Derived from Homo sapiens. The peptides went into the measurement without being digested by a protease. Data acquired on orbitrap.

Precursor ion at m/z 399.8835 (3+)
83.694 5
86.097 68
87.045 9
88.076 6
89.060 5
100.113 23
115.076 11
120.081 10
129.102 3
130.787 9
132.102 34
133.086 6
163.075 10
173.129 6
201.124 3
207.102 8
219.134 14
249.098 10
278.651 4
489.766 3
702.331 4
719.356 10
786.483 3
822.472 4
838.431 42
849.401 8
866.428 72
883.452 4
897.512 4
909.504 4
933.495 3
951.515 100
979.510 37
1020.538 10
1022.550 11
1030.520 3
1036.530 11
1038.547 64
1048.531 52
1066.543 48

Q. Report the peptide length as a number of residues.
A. 9 amino acid residues.

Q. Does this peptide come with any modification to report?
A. No, none to report.

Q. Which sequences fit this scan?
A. ERNRYFISL 0.99

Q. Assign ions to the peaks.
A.
86.10 imm(L/I)
120.08 imm(F)
132.10 y1+
201.12 y2-H2O+
219.13 y2+
278.65 b4++
702.33 b5-NH3+
719.36 b5+
838.43 a6+
849.40 b6-NH3+
866.43 b6+
951.52 a7+
979.51 b7+
1038.55 a8+
1048.53 b8-H2O+
1066.54 b8+

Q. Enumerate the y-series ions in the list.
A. y1 and y2.

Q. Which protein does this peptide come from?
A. E3 ubiquitin-protein ligase RNF25 (RNF25, Q96BH1), residues 257 to 265.

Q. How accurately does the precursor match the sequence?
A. Calculated m/z: 399.8840; error: -1.3 ppm.